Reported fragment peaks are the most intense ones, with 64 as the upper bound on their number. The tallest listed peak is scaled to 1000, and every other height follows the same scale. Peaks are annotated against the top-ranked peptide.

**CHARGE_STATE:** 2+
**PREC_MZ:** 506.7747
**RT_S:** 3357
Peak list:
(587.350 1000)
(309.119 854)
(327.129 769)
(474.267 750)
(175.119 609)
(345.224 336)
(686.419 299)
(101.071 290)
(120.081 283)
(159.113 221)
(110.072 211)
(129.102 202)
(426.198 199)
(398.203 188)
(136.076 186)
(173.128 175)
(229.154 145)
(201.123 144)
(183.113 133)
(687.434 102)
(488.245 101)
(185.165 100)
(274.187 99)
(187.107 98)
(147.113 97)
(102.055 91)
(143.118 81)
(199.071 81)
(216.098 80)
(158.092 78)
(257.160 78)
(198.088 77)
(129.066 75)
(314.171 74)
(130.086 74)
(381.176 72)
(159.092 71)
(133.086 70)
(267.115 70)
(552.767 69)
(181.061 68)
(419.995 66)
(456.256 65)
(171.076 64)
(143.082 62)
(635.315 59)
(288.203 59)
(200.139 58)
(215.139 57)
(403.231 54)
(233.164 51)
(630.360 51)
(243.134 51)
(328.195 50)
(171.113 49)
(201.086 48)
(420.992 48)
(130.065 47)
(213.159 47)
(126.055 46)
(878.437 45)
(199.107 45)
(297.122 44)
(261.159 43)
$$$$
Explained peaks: 175.119 (y1) | 274.187 (y2) | 345.224 (y3) | 474.267 (y4) | 587.350 (y5) | 686.419 (y6) | 199.071 (b2) | 327.129 (b3) | 426.198 (b4) | 158.092 (y1-NH3) | 257.160 (y2-NH3) | 328.195 (y3-NH3) | 456.256 (y4-H2O) | 181.061 (b2-H2O) | 309.119 (b3-H2O) | 171.076 (a2) | 398.203 (a4) | 143.118 (AV-CO internal) | 171.113 (AV internal) | 185.165 (VI-CO internal) | 198.088 (SQ-H2O internal) | 201.086 (EA internal) | 213.159 (VI internal) | 215.139 (IE-CO internal) | 216.098 (SQ internal) | 243.134 (IE internal) | 314.171 (IEA internal) | 101.071 (imm. Q) | 102.055 (imm. E)
Proposed sequence: [Gln->pyro-Glu]-QSQVIEAVR, probability 0.99
Modifications: cyclisation to pyroglutamate on the N-terminus
Calculated monoisotopic mass: 1011.5349 Da
Bonds covered: 7 of 8
Order not fixed by the main ion series: Q1-S2

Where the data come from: Sample from Drosophila melanogaster. The protein sample was treated with trypsin for digestion. Spectra were acquired by HCD fragmentation; the instrument was Q Exactive.